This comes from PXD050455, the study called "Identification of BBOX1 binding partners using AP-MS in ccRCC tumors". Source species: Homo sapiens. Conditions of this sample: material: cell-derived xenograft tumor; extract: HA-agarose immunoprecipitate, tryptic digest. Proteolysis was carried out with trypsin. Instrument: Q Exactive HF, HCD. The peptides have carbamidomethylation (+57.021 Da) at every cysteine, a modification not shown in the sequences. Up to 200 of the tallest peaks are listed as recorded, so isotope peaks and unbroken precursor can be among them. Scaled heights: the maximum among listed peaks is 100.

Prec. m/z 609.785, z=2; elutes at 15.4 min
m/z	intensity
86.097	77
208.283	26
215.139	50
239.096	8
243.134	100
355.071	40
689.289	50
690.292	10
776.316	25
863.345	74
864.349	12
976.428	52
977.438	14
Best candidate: IEISSPCCPR
Conf.: very likely
Mods: only the fixed ones
Molecular formula: C49H83N15O17S2
Monoisotopic mass: 1217.5533 Da
Bond coverage: 4 of 9
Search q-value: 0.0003
From protein: Keratinocyte proline-rich protein (KPRP, Q5T749)
Observed mass: 1217.555 Da
Order not shown by the fragments: I1-E2, P6-R10
What each peak is:
| m/z | ion |
|---|---|
| 86.097 | imm L/I |
| 215.139 | a2 |
| 243.134 | b2 |
| 689.289 | y5 |
| 690.292 | y5 iso1 |
| 776.316 | y6 |
| 863.345 | y7 |
| 864.349 | y7 iso1 |
| 976.428 | y8 |
| 977.438 | y8 iso1 |